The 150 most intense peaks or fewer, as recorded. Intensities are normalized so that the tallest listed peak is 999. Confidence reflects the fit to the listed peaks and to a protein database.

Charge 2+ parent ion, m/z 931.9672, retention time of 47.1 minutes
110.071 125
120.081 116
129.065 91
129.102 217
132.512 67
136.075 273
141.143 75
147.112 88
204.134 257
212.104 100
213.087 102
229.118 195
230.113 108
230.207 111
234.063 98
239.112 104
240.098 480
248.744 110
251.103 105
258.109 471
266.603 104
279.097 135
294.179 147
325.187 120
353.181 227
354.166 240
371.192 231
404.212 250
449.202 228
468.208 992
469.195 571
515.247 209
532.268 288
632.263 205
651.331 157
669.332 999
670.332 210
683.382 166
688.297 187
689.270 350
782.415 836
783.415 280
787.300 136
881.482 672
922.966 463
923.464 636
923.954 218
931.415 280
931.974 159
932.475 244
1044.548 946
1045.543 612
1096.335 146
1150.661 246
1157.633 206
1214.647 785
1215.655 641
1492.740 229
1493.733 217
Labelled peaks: 147.112 (y1 +K) | 204.134 (y2 +G) | 404.212 (y4 +AE) | 532.268 (y5 +Q) | 669.332 (y6 +H) | 782.415 (y7 +I) | 881.482 (y8 +V) | 1044.548 (y9 +Y) | 1157.633 (y10 +I) | 1214.647 (y11 +G) | 1492.740 (y13 +DY) | 258.109 (b2 +QQ[Deamidated]) | 371.192 (b3 +L) | 129.102 (y1-H2O) | 515.247 (y5-NH3) | 240.098 (b2-H2O) | 353.181 (b3-H2O) | 354.166 (b3-NH3) | 468.208 (b4-H2O) | 469.195 (b4-NH3) | 632.263 (b5-NH3) | 688.297 (b6-H2O) | 689.270 (b6-NH3) | 230.113 (a2) | 922.966 (precursor-H2O 2+) | 923.464 (precursor-NH3 2+) | 229.118 (internal LD) | 251.103 (internal DY-CO) | 279.097 (internal DY) | 449.202 (internal LDYG) | 110.071 (immonium H) | 136.075 (immonium Y) | 670.332 (y6 isotope) | 783.415 (y7 isotope) | 1045.543 (y9 isotope) | 1215.655 (y11 isotope) | 1493.733 (y13 isotope)
Top candidate: QQ[Deamidated]LDYGIYVIHQAEGK (probable); or Q[Deamidated]QLDYGIYVIHQAEGK (outside chance)
Too few site-determining ions to place the modification firmly.
Modified residues: deamidation on Q2 | Formula: C84H127N21O27 | Precursor mass error: -0.6 ppm | From protein: Beta-1,4-galactosyltransferase 4 (B4GALT4, O60513) | Order not fixed by the main ion series: Q1-Q2, D4-Y5, A13-E14

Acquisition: Species sampled: Homo sapiens. Protease: trypsin. The fragmentation method was HCD.